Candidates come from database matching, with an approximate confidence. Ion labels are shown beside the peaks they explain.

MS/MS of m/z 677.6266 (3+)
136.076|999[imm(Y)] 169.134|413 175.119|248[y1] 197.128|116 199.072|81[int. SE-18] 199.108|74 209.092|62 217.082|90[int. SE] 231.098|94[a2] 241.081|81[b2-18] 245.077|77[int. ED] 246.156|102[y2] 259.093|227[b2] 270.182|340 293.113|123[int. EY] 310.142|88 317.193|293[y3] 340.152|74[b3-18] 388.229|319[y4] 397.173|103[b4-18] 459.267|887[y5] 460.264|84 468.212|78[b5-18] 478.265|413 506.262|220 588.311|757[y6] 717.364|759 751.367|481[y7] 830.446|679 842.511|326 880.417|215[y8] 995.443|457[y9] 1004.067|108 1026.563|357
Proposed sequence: EEVGAGYNSEDEYEAAAAR 99%
Explained intensity: 59%
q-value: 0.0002
Species: Homo sapiens
Observed mass: 2029.858 Da

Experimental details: Taxonomy: Homo sapiens. Nuclear extracts of stable Flag-OTUD5 Hep3B cells; anti-Flag M2 bead immunoprecipitation; LC-MS/MS on Q Exactive HF (75 min gradient). The protein sample was treated with trypsin for digestion. Instrument: Q Exactive HF; fragmentation: HCD.